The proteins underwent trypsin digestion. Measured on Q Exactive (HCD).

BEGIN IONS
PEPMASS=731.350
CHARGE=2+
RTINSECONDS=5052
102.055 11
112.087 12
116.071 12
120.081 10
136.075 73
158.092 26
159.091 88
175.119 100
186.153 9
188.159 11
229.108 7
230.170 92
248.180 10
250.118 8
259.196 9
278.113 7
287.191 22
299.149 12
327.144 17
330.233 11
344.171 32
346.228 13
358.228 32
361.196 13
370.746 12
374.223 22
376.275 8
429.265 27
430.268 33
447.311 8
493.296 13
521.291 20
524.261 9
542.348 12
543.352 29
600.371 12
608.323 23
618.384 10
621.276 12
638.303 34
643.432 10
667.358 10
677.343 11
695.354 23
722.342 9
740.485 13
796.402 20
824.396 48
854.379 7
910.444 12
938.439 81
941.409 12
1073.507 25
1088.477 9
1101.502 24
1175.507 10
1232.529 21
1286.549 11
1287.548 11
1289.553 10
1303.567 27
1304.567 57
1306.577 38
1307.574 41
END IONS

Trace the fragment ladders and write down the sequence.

A precursor at m/z 731.350 with charge 2+ means a neutral mass of 1460.685 Da.

We read the y series from the C-terminus, starting from water plus a proton (19.018):
y1 175.119: +156.101 = R
y2 361.196: +186.077 = W
y3 524.261: +163.065 = Y
y4 638.303: +114.042 = N
y6 854.379: +216.076 = a gap that could be D + T, or E + S
y7 941.409: +87.030 = S
y8 1088.477: +147.068 = F
y9 1175.507: +87.030 = S
Spacing between the final y ion and MH+: 286.19 = G with the terminal +229.16

b-ion ladder, read starting at the N-terminus, from a single proton (1.007):
b1 287.191: +286.184 = G with the terminal +229.16
b2 374.223: +87.032 = S
b3 521.291: +147.068 = F
b4 608.323: +87.032 = S
b5 695.354: +87.031 = S
b6 824.396: +129.042 = E
b7 938.439: +114.043 = N
b8 1101.502: +163.063 = Y
Final b -> MH+ less water: 342.18 = a gap that could be R + W

The peptide matched here is (tmt)-GSFSSENYWR; its mass is calculated as 1460.689 Da.

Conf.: confident, 99%
Assigned peaks: {"y1": 175.119, "y2": 361.196, "y3": 524.261, "y4": 638.303, "y6": 854.379, "y7": 941.409, "y8": 1088.477, "y9": 1175.507, "b1": 287.191, "b2": 374.223, "b3": 521.291, "b4": 608.323, "b5": 695.354, "b6": 824.396, "b7": 938.439, "b8": 1101.502, "y1-NH3": 158.092, "y2-NH3": 344.171, "y4-NH3": 621.276, "b5-H2O": 677.343, "a1": 259.196, "a2": 346.228, "a3": 493.296, "a5": 667.358, "a6": 796.402, "a7": 910.444, "a8": 1073.507, "p-H2O^2": 722.342, "int NY-CO": 250.118, "int NY": 278.113, "imm. E": 102.055, "imm. R-NH3": 112.087, "imm. F": 120.081, "imm. Y": 136.075, "imm. W": 159.091, "intact tag": 230.170}